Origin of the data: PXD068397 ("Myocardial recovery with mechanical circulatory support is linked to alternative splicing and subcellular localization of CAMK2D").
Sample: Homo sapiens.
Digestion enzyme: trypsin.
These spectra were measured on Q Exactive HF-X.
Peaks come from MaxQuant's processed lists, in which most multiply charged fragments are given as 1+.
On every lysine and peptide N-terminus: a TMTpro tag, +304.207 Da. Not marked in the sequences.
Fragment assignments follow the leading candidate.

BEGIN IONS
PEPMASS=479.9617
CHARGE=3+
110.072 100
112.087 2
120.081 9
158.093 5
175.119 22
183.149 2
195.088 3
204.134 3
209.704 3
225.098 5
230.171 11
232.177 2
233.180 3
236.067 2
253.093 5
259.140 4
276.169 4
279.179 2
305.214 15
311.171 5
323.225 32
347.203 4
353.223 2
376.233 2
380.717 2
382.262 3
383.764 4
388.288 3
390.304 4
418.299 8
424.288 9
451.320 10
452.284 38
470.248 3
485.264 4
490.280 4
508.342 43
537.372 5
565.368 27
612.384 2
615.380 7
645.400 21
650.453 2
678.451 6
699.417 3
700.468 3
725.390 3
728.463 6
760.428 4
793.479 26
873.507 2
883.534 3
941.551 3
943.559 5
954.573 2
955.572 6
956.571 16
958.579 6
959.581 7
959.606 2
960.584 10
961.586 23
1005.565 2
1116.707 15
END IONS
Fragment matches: imm(H) at 110.07; imm(F) at 120.08; internal HG at 195.09; internal DH-CO at 225.10; internal DH at 253.09; tag ion at 305.21; y4++ at 380.72; a1 at 424.29; y1 at 451.32; b1 at 452.28; y2 at 508.34; a2 at 537.37; b2 at 565.37; y3 at 645.40; a3 at 650.45; b3 at 678.45; y4 at 760.43; b4 at 793.48; y5 at 873.51
Match: FILDHGK
Confidence in the match: firm
Competing matches: nothing close
Modifications: only the fixed ones
Molecular formula: C55[13C]14H110N12[15N]4O16
Theoretical neutral mass: 1436.8637 Da
Error: -0.3 ppm
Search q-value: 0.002
Measured neutral mass: 1436.863 Da
Residues whose order the peaks leave open: none